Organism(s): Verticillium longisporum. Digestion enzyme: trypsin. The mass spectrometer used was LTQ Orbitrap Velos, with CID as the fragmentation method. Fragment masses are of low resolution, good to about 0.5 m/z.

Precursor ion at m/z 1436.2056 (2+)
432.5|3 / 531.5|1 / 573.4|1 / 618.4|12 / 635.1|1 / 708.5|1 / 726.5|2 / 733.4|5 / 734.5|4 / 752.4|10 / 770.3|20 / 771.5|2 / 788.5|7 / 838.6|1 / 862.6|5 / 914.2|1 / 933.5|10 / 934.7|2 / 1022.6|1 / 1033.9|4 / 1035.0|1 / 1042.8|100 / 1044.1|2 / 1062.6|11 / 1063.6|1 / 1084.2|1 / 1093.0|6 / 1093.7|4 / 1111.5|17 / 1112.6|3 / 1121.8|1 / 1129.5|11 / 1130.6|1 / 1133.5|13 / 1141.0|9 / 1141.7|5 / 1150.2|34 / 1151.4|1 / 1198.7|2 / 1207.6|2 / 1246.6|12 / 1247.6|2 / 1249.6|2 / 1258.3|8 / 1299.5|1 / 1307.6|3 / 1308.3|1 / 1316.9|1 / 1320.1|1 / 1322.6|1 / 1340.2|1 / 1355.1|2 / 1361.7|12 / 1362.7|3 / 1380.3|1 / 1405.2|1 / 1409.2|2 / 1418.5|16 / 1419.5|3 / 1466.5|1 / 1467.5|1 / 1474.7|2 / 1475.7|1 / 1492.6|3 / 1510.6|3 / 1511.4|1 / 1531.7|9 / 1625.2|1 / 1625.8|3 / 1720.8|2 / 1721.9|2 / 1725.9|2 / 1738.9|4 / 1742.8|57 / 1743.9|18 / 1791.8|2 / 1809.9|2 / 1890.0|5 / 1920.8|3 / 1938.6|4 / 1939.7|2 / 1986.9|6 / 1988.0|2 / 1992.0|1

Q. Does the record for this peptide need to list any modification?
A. Negative.

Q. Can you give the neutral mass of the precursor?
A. 2870.397 Da, found by subtracting 1.00728 from the m/z and multiplying the difference by 2.

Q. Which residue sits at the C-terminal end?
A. Arginine, i.e. R.

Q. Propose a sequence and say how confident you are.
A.
1. GTVVTDGGTPPFPNGIDIAEAEDSVSAVR [0.99]

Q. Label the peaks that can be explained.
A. y4 (432.5); y6 +SV (618.4); y7 +D (733.4); y8 +E (862.6); y9 +A (933.5); y10 +E (1062.6); y11 +A (1133.5); y12 +I (1246.6); y13 +D (1361.7); y15 +GI (1531.7); y17 +PN (1742.8); y18 +F (1890.0); y19 +P (1986.9); y20 2+ +P (1042.8); y21 2+ +T (1093.0); y23 2+ +GG (1150.2); y24 2+ +D (1207.6); y25 2+ +T (1258.3); y26 2+ +V (1307.6); b9 (788.5); b12 +PPF (1129.5); b16 (1510.6); b17 +D (1625.8); b18 +I (1738.9); b19 +A (1809.9); y17-NH3 (1725.9); y23-H2O 2+ (1141.0); b9-H2O (770.3); b12-H2O (1111.5); b16-H2O (1492.6); b18-H2O (1720.8); b20-H2O (1920.8); b9-H2O iso1 (771.5); y9 iso1 (934.7); y10 iso1 (1063.6); b12-H2O iso1 (1112.6); b12 iso1 (1130.6); y12 iso1 (1247.6); y13 iso1 (1362.7); y17 iso1 (1743.9); y19 iso1 (1988.0)

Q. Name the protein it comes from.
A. DUF7907 domain-containing protein (BN1708_005954, A0A0G4MFM2), residues 106 to 134 (shared; other genes: 3).

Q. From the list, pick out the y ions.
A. y4, y6, y7, y8, y9, y10, y11, y12, y13, y15, y17, y18, y19, y20, y21, y23, y24, y25 and y26.